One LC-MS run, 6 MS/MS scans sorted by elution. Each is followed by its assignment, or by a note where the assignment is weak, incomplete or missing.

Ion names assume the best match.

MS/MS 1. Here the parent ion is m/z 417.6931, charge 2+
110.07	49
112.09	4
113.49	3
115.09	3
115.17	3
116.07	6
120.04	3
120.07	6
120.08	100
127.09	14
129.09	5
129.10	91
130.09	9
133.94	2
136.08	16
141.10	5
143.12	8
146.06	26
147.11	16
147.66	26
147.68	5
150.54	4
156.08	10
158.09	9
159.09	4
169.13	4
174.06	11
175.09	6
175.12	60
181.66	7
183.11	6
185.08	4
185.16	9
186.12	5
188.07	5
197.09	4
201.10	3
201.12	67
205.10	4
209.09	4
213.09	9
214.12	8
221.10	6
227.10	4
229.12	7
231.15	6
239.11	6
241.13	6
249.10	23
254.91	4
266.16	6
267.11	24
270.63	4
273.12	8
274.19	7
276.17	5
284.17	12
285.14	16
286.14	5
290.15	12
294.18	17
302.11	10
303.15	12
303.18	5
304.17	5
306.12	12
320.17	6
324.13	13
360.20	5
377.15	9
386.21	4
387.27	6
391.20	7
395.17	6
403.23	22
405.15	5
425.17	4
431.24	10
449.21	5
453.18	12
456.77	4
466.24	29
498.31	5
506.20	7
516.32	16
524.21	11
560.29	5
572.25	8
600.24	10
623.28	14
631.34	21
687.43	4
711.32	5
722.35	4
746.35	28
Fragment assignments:
y1	175.12
y3	360.20
y4	431.24
y5	560.29
b1	174.06
y1-17	158.09
immonium R-17	112.09
Proposed peptides:
- [+42.0106]-MTEAQGR 60%
Apparently also in the isolation window: EHGAEPDLLDR/3 at m/z 417.87, with b2 267.11, y2 290.15, b3 324.13, b4 395.17, y3 403.23, y4 516.32, b5 524.21, y5 631.34

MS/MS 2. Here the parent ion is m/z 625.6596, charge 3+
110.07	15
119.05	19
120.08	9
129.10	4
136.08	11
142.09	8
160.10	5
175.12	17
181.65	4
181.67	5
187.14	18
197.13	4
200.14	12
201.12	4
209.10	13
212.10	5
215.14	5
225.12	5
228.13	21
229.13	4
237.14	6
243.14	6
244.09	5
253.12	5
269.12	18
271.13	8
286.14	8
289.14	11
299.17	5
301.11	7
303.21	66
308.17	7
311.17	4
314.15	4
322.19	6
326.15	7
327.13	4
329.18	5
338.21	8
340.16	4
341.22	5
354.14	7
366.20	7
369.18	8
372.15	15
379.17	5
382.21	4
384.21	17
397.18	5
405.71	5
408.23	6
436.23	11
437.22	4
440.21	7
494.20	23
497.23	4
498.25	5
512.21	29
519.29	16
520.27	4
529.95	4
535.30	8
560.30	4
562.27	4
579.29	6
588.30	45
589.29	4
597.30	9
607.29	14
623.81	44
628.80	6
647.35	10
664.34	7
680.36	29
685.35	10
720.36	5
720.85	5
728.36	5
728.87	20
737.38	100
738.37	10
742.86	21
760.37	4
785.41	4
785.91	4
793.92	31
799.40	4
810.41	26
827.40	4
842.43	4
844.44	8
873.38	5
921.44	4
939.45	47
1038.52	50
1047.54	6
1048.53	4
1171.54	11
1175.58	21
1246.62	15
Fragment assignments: none
Proposed peptides: unidentified

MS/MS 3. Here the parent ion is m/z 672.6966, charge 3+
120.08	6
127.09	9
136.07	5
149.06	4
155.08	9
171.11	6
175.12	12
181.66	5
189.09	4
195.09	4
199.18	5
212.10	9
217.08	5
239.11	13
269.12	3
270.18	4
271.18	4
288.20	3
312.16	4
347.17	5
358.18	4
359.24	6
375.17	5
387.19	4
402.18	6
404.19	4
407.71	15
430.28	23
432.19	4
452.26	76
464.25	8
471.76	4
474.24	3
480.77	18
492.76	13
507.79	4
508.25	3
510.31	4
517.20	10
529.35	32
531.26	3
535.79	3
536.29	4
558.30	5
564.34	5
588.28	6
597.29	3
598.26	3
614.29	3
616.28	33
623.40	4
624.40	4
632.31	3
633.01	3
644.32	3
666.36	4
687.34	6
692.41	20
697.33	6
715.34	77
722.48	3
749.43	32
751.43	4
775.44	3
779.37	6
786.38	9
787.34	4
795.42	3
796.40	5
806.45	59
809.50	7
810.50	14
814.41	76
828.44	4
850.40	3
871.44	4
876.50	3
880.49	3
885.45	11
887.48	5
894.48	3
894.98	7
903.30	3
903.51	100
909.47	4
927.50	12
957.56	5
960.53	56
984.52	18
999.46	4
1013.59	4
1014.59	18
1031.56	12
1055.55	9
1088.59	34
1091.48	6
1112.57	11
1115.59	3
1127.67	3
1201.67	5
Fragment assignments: none
Proposed peptides: unknown
Several fragments fit a peptide of similar m/z: DTLGFSVLHVVR/2 at m/z 671.88, with y1 175.12, b2 217.08, b4 387.19, y4 510.31, y5 623.40, y7 809.50, y9 1013.59

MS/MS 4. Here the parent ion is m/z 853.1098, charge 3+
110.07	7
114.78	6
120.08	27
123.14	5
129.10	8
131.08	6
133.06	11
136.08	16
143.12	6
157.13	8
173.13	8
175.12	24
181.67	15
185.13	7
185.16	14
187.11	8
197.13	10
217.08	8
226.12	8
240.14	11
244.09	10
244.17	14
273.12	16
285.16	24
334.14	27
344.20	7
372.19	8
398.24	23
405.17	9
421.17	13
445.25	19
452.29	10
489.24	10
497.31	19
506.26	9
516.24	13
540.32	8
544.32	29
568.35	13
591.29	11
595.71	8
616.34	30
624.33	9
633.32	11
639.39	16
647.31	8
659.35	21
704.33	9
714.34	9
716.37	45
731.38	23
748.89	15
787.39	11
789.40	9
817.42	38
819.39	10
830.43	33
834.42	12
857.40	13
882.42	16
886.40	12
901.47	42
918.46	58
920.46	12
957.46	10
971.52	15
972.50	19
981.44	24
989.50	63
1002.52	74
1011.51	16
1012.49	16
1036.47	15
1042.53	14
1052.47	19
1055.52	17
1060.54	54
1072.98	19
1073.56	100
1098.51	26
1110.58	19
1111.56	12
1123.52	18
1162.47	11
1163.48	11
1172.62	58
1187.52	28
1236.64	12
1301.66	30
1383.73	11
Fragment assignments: none
Proposed peptides: unidentified
Several fragments fit a peptide of similar m/z: LSGFEVATAVDGAEALR/2 at m/z 853.44, with y1 175.12, y6 616.34, b6 633.32, y8 830.43, y9 901.47, y10 1002.52, y11 1073.56, y12 1172.62

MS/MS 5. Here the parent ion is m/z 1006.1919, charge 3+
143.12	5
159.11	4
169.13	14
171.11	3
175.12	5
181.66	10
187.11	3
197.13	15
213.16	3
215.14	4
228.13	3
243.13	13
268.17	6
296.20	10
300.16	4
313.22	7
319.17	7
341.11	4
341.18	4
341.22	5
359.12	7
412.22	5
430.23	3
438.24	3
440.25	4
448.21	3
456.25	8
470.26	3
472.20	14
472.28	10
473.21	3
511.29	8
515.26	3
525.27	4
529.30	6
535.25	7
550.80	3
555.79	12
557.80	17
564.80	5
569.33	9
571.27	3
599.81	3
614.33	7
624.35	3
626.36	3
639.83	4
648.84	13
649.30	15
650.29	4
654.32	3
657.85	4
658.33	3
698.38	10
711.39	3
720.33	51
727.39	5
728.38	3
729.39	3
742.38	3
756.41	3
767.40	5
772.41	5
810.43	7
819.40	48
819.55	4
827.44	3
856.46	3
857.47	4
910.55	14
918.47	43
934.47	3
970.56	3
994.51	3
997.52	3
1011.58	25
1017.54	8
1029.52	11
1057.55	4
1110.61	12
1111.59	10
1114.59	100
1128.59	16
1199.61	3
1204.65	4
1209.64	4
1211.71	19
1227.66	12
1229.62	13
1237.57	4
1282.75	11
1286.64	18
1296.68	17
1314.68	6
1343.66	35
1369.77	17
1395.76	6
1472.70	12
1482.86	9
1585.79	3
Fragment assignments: none
Proposed peptides: no reliable match
Several fragments fit a peptide of similar m/z: TAVASVLSATVTPAVVANALR/2 at m/z 1006.08, with y1 175.12, b5 430.23, b6 529.30, y9 910.55, y12 1211.71, y13 1282.75, y14 1369.77, y15 1482.86

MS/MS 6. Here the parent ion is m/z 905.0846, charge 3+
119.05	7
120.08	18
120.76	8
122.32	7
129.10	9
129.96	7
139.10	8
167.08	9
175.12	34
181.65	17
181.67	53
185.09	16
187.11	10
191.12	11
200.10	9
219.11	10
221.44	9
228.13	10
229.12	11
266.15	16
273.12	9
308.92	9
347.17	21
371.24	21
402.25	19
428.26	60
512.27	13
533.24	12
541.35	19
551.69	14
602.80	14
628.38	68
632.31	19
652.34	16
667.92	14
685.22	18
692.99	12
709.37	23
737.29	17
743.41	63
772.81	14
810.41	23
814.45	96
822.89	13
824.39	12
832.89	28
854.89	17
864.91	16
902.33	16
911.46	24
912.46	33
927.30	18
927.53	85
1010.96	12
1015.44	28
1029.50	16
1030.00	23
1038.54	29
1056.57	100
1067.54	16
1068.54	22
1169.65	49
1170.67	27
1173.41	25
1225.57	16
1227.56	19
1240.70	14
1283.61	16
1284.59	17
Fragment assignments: none
Proposed peptides: unknown

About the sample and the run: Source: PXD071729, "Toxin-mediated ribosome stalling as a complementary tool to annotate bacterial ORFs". The sample analysed here came from Mycobacterium tuberculosis H37Rv. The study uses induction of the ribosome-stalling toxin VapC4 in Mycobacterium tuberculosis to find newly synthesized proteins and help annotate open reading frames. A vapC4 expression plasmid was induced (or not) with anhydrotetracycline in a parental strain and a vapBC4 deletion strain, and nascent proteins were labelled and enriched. The peptides result from digestion with trypsin. Tandem mass spectra were obtained on Orbitrap Eclipse.